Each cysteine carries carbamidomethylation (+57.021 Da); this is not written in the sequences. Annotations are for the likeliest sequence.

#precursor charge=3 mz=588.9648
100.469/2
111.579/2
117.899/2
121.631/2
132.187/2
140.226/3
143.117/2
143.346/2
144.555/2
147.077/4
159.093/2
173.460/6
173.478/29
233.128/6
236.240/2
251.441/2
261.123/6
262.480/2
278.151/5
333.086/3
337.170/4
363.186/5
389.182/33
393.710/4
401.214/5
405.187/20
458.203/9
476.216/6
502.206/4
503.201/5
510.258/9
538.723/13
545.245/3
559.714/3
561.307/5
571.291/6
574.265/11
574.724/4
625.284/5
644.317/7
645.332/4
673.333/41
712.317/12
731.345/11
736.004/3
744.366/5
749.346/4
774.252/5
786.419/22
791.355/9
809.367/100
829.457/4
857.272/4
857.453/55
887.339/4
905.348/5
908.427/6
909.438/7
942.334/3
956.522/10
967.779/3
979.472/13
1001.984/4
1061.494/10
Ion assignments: [(363.186, "y3 +SEK"), (510.258, "y4 +F"), (625.284, "y5 +D"), (712.317, "y6 +S"), (809.367, "y7 +P"), (405.187, "y7++"), (908.427, "y8 +V"), (979.472, "y9 +A"), (574.265, "b5"), (673.333, "b6 +V"), (337.170, "b6++"), (786.419, "b7 +I"), (393.710, "b7++"), (857.453, "b8 +A"), (956.522, "b9 +V"), (791.355, "y7-H2O"), (829.457, "a8"), (333.086, "internal-DGC"), (909.438, "y8 13C")]
Likeliest peptide: KLDGCVIAVPSDFSEK
Certainty: confident
PTMs: only the fixed ones
Molecular formula: C77H125N19O26S
Calculated mass: 1763.8764 Da
Error: -2.2 ppm
Share of listed intensity explained: 57%
Bonds covered: 9 of 15
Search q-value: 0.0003
Source protein: Heat shock protein Pdr13 (ssz1, B6JY51)
Taxon: Schizosaccharomyces japonicus
Observed mass: 1763.873 Da
Order not shown by the fragments: K1-C5, S14-K16

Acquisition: Source organism: Schizosaccharomyces japonicus. Sample conditions: material: vegetative cells; genotype: Pab2-TurboID fusion; treatment: bait: Pab2-TurboID proximity labeling; extract: streptavidin enrichment of biotinylated proteins. The proteins underwent trypsin digestion. Tandem mass spectra were obtained on Orbitrap Fusion by means of HCD fragmentation.